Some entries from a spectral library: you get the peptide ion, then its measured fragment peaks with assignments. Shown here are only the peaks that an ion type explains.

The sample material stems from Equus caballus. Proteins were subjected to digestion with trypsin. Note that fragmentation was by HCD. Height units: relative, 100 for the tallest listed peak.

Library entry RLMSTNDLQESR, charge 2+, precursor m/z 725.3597
157.11 | 19 = y1-H2O
158.09 | 17 = y1-NH3
175.12 | 37 = y1
242.15 | 5 = int. LQ
245.12 | 16 = y2-NH3
253.17 | 11 = b2-NH3
258.11 | 3 = int. QE
262.15 | 80 = y2
270.19 | 3 = b2
391.19 | 3 = y3
401.23 | 6 = b3
409.69 | 4 = b7 2+
418.15 | 3 = int. STND
632.34 | 71 = y5
686.33 | 3 = b6-NH3
703.36 | 12 = b6
716.35 | 15 = precursor-H2O 2+
716.85 | 85 = precursor-NH3 2+
801.36 | 24 = b7-NH3
818.38 | 100 = b7
931.46 | 16 = b8
1042.50 | 4 = b9-NH3
1049.49 | 15 = y9
1059.52 | 13 = b9
1160.58 | 16 = a10
1171.55 | 5 = b10-NH3
1180.52 | 19 = y10
1188.57 | 28 = b10
1275.59 | 4 = b11
1293.61 | 20 = y11
Confidence: 0.99

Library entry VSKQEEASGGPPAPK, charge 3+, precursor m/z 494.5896
145.06 | 7 = int. SG
147.11 | 33 = y1
155.08 | 8 = int. GP
159.08 | 9 = int. AS
159.11 | 42 = a2
169.10 | 10 = b2-H2O
187.11 | 12 = b2
212.10 | 12 = int. GGP
216.14 | 27 = int. SK
226.16 | 13 = y2-H2O
244.17 | 100 = y2
255.16 | 10 = y5 2+
258.11 | 10 = int. QE
266.15 | 34 = int. PPA
315.20 | 11 = b3
412.26 | 28 = y4
509.31 | 76 = y5
566.33 | 37 = y6
623.35 | 38 = y7
710.38 | 52 = y8
781.42 | 10 = y9
Confidence: 0.99

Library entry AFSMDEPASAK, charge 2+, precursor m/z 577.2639
147.11 | 100 = y1
191.12 | 90 = a2
200.14 | 14 = y2-H2O
218.15 | 50 = y2
219.11 | 27 = b2
228.13 | 24 = y5-H2O 2+
305.18 | 21 = y3
358.21 | 14 = y4-H2O
376.22 | 83 = y4
602.31 | 15 = y6
717.34 | 30 = y7
935.41 | 30 = y9
Confidence: 0.99